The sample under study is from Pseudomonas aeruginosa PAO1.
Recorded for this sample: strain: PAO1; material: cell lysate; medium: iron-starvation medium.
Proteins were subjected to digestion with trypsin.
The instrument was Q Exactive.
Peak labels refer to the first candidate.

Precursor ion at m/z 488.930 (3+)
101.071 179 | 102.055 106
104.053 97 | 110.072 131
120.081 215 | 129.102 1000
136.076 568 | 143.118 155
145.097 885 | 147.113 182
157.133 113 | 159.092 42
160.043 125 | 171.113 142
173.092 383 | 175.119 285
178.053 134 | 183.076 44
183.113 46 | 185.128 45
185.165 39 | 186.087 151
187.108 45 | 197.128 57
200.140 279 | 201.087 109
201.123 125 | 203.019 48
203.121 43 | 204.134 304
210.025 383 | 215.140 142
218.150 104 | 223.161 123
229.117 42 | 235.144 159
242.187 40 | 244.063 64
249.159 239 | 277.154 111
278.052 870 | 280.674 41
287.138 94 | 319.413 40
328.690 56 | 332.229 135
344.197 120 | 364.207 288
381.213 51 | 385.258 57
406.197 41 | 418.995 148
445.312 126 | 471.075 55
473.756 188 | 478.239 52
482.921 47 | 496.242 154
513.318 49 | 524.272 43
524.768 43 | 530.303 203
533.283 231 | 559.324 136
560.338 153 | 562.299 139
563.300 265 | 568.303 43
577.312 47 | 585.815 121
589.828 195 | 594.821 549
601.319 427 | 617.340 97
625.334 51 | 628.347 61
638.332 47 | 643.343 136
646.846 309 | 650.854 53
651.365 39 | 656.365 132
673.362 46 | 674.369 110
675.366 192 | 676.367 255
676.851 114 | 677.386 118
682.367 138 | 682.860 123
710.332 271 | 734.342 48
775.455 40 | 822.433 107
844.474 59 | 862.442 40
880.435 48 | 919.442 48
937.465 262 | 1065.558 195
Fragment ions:
- 120.081: Imm-F
- 129.102: y1-18
- 145.097: a2
- 147.113: y1
- 173.092: b2
- 187.108: y2-17
- 204.134: y2
- 223.161: y4^2
- 280.674: y5^2
- 287.138: b3
- 332.229: y3
- 445.312: y4
- 482.921: parent-18^3
- 524.272: y9-18^2
- 524.768: y9-17^2
- 533.283: y9^2
- 560.338: y5
- 589.828: y10^2
- 625.334: b6-18
- 638.332: y11-17^2
- 643.343: b6
- 646.846: y11^2
- 673.362: y12-18^2
- 675.366: y6
- 682.367: y12^2
- 822.433: y7
- 919.442: y8-18
- 937.465: y8
- 1065.558: y9
Ranked matches: {"TANIKDFDDLKGK": "very strong"}
Share of listed intensity explained: 36%
Backbone bonds with an ion: 12 of 12
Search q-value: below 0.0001
Precursor neutral mass: 1463.768 Da
Order not fixed by the main ion series: none
Further peaks fit a co-eluting peptide: SKQIEGLDVDYAK, 3+, precursor 489.25. Ions: y2 218.150, y3 381.213, y4 496.242, y6 710.332, y8 880.435